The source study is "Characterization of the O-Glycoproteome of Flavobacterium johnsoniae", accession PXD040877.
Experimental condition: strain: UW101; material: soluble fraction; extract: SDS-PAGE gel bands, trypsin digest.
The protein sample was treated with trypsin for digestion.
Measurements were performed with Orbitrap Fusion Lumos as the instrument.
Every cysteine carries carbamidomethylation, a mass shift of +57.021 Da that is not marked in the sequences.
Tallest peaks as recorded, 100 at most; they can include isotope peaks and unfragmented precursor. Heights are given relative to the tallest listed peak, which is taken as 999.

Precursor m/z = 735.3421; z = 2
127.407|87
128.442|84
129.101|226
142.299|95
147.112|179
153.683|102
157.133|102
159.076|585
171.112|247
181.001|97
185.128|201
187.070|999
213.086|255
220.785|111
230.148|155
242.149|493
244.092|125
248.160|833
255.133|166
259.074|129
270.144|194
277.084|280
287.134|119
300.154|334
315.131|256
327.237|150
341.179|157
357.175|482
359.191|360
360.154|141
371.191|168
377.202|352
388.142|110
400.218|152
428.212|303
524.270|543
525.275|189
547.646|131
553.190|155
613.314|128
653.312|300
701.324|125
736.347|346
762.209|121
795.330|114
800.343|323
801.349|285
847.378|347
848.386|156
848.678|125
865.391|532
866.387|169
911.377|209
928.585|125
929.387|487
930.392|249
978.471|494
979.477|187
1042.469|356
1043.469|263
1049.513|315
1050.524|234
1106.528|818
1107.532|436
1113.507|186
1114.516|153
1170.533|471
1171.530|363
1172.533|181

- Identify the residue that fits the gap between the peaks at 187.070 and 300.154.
  The gap amounts to 113.084; the matching residue is leucine or isoleucine (L/I) at residue mass 113.084.

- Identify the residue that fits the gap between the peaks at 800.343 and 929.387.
  Observed 129.044, residue mass 129.043, matched to glutamate (E).

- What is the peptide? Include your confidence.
  DALGALEM[Oxidation]EFETK (confident, 99%)

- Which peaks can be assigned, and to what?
  - 129.101: y1-H2O
- 147.112: y1
- 157.133: int. AL-CO
- 159.076: a2
- 171.112: int. LG
- 185.128: int. AL
- 187.070: b2
- 230.148: y2-H2O
- 242.149: int. ALG
- 248.160: y2
- 259.074: int. EM[Oxidation]-H2O
- 277.084: int. EM[Oxidation]
- 300.154: b3
- 357.175: b4
- 359.191: y3-H2O
- 371.191: int. GALE
- 377.202: y3
- 400.218: a5
- 428.212: b5
- 524.270: y4
- 525.275: y4 iso1
- 553.190: int. EM[Oxidation]EF
- 653.312: y5
- 736.347: y6-CH4SO
- 800.343: y6
- 801.349: y6 iso1
- 865.391: y7-CH4SO
- 866.387: y7-CH4SO iso1
- 911.377: y7-H2O
- 929.387: y7
- 930.392: y7 iso1
- 978.471: y8-CH4SO
- 979.477: y8-CH4SO iso1
- 1042.469: y8
- 1043.469: y8 iso1
- 1049.513: y9-CH4SO
- 1050.524: y9-CH4SO iso1
- 1106.528: y10-CH4SO
- 1107.532: y10-CH4SO iso1
- 1113.507: y9
- 1114.516: y9 iso1
- 1170.533: y10
- 1171.530: y10 iso1
- 1172.533: y10 iso2